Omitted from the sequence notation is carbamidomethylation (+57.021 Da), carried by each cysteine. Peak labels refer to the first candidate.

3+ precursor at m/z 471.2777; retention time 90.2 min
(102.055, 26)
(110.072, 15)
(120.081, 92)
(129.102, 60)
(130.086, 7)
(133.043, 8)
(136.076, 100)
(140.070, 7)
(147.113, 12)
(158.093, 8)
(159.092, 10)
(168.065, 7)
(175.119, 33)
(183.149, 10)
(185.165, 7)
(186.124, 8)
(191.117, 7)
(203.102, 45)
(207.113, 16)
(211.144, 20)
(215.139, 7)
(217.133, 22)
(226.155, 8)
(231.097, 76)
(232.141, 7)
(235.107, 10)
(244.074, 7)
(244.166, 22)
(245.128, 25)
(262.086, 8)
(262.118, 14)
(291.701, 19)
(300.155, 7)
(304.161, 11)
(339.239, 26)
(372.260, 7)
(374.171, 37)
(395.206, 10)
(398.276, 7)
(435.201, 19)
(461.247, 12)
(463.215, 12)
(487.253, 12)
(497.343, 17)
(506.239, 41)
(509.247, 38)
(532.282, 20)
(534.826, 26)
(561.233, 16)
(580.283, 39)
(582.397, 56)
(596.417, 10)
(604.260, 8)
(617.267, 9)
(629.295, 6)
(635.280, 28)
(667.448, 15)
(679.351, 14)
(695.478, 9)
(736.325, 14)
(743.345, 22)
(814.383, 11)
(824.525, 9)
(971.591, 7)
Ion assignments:
ion	m/z
y1 +K	147.113
y2 +P	244.166
y3 +K	372.260
y5 +PL	582.397
y5 2+	291.701
y6 +I	695.478
y7 +E	824.525
y8 +F	971.591
y9 2+ +P	534.826
b2 +TE	231.097
y1-H2O	129.102
y1-NH3	130.086
y2-H2O	226.155
a2	203.102
internal PLK	339.239
internal PFE	374.171
internal EIPF	487.253
immonium E	102.055
immonium F	120.081
Suggested sequence: TEIPFEIPLKPK (0.99)
PTMs: none | Mass error: -0.7 ppm | Share of listed intensity explained: 43% | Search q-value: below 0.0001 | Source protein: Vacuolar protein sorting-associated protein 26C (NEMVEDRAFT_v1g167750, A7S8I4) | Position in protein: 91-102 | Organism: Nematostella vectensis | Order not shown by the fragments: T1-E2, P8-L9
Probably mixed in: GKVIVVAYANYGR, charge 3, m/z 470.60; its peaks: y1 175.119, b2 186.124, y2 232.141, y3 395.206, b4 398.276, b5 497.343, y4 509.247, y5 580.283, b6 596.417, b7 667.448, y6 743.345, y7 814.383

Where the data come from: The sample originates from Nematostella vectensis. The study compares proteomes, especially toxin abundances, across life stages of the sea anemone Nematostella vectensis. Unfertilized eggs (4 replicates) were re-run separately from other stages to avoid carry-over of abundant adult toxins, and one adult female sample was re-run for comparability with the earlier dataset. Digestion enzyme: trypsin. Fragmentation by HCD; spectra measured on Q Exactive.